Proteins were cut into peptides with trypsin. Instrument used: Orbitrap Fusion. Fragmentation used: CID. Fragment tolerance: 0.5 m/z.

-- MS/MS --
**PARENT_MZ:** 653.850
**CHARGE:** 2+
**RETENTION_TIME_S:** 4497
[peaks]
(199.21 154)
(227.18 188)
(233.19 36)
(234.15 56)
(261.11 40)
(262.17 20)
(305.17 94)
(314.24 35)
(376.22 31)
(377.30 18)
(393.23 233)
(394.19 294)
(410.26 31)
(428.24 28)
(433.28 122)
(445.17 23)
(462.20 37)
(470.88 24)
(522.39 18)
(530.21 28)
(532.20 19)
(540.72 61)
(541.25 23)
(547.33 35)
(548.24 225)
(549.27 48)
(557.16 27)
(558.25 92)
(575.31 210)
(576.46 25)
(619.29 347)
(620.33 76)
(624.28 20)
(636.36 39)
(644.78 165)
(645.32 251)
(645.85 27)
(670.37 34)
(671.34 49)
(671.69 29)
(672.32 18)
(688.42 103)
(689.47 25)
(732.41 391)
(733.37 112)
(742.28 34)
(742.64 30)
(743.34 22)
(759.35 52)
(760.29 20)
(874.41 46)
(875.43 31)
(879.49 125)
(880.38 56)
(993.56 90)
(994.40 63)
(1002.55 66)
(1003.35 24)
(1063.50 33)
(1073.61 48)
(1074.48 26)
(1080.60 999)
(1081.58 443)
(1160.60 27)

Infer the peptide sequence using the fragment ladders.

For precursor m/z 653.850 and charge 2+: neutral mass 1305.685 Da.

Start at 19.018 (water plus a proton) and follow the y series from the C-terminus:
y2 234.15: +215.13 = a gap (could be K/Q + S, or N + T, in either order)
y3 305.17: +71.02 = A
y4 376.22: +71.05 = A
y5 433.28: +57.06 = G
y6 548.24: +114.96 = D
y7 619.29: +71.05 = A
y8 732.41: +113.12 = L/I
y9 879.49: +147.08 = F
y10 993.56: +114.07 = N
y11 1080.60: +87.04 = S
Taking the last y ion from MH+ leaves 226.09 = a gap (could be E + P, or L/I + L/I, in either order)

b ions read from the N-terminal end; the starting point is a proton (1.007):
b2 227.18: +226.17 = a gap (could be E + P, or L/I + L/I, in either order)
b3 314.24: +87.06 = S
b4 428.24: +114.00 = N
b5 575.31: +147.07 = F
b6 688.42: +113.11 = L/I
b7 759.35: +70.93 = A
b8 874.41: +115.06 = D
b ion 1002.55: +128.14 = a gap (could be K/Q, or A + G, in either order)
b ion 1073.61: +71.06 = A
b ion 1160.60: +86.99 = S
Remaining mass between the last b ion and MH+ - H2O: 128.08 = K/Q

These steps get as far as <gap 226.17>SNFLADGAAS(K/Q), leaving the gaps open. L is written for L/I.

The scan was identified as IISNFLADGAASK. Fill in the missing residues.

- II: calculated 226.168, observed 226.17
Calculated mass 1305.693 Da; observed 1305.685 Da.

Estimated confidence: 99%
Marked peaks:
- y(11)+, 1080.60
- y(11)+ iso1, 1081.58
- y(8)+, 732.41
- y(7)+, 619.29
- y(6)+, 548.24
- b(5)+, 575.31
- b(2)+, 227.18
- precursor-H2O++, 644.78
- a(2)+, 199.21
- y(9)+, 879.49
- y(5)+, 433.28
- y(8)+ iso1, 733.37
- b(6)+, 688.42
- y(3)+, 305.17
- b(5)-NH3+, 558.25
- y(10)+, 993.56
- y(7)+ iso1, 620.33
- b(10)+, 1002.55
- y(10)+ iso1, 994.40
- y(9)+ iso1, 880.38
- y(2)+, 234.15
- b(7)+, 759.35
- b(6)-NH3+, 671.34
- b(11)+, 1073.61
- y(6)+ iso1, 549.27
- b(8)+, 874.41
- b(3)+, 314.24
- a(5)+, 547.33
- b(6)-H2O+, 670.37
- y(11)-NH3+, 1063.50
- b(8)+ iso1, 875.43
- y(4)+, 376.22
- b(4)-H2O+, 410.26
- y(6)-H2O+, 530.21
- b(4)+, 428.24
- b(12)+, 1160.60
- b(11)+ iso1, 1074.48
- b(5)+ iso1, 576.46
- b(6)+ iso1, 689.47
- b(7)+ iso1, 760.29